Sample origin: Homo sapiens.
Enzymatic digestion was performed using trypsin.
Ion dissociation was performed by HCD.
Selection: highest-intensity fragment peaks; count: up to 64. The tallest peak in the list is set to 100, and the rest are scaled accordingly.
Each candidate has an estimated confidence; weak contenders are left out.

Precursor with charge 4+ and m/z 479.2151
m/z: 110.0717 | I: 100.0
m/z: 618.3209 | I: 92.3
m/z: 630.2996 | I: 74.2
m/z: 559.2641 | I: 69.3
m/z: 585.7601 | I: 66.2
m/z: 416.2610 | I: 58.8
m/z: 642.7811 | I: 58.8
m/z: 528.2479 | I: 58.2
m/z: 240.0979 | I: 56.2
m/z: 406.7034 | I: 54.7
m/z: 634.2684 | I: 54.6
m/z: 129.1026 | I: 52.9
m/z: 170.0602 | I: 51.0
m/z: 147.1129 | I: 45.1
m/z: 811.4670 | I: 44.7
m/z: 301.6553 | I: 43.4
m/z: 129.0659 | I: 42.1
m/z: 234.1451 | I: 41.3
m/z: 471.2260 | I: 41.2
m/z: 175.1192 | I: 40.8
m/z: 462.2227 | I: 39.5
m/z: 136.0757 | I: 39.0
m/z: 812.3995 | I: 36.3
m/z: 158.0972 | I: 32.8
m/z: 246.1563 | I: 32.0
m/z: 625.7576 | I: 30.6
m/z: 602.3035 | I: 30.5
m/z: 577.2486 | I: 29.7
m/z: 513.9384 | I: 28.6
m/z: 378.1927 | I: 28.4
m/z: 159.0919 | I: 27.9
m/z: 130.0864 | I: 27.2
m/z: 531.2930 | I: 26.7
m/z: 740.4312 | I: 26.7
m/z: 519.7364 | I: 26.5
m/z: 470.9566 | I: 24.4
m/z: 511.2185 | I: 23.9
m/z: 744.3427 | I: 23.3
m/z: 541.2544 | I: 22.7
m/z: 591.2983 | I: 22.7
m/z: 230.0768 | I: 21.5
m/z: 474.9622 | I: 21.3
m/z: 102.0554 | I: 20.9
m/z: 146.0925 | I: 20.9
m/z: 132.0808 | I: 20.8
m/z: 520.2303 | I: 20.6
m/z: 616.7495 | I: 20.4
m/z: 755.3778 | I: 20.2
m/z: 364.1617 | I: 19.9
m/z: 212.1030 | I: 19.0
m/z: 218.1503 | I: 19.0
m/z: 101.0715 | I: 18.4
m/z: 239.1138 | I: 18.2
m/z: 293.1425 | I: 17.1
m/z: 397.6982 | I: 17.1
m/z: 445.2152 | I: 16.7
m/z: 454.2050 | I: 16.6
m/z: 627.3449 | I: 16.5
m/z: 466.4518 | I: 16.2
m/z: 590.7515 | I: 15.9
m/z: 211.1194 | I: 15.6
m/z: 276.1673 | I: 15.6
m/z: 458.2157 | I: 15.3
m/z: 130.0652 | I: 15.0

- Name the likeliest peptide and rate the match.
  WRDTANDNEGHSDGLAR (prob. 90%)

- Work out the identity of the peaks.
  102.0554 imm. E | 110.0717 imm. H | 159.0919 imm. W | 175.1192 y1 | 230.0768 internal ND | 246.1563 y2 | 364.1617 b6-NH3++ | 378.1927 y7++ | 397.6982 y8-H2O++ | 406.7034 y8++ | 416.2610 y4 | 458.2157 b3 | 462.2227 y9-H2O++ | 471.2260 y9++ | 474.9622 p-NH3++++ | 519.7364 y10-NH3++ | 528.2479 y10++ | 531.2930 y5 | 541.2544 b4-H2O | 559.2641 b4 | 577.2486 y11-NH3++ | 585.7601 y11++ | 602.3035 a5 | 618.3209 y6 | 630.2996 b5 | 634.2684 y12-NH3++ | 642.7811 y12++ | 744.3427 b6 | 755.3778 y7 | 812.3995 y8

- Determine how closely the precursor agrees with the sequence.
  The calculated m/z comes out at 479.2176, for an error of -5.2 ppm.

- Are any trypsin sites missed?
  1, namely after R2.

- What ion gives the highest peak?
  Ion: imm. H. m/z: 110.0717. Corresponds to the immonium ion of histidine.

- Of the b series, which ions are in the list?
  b3, b4, b5 and b6.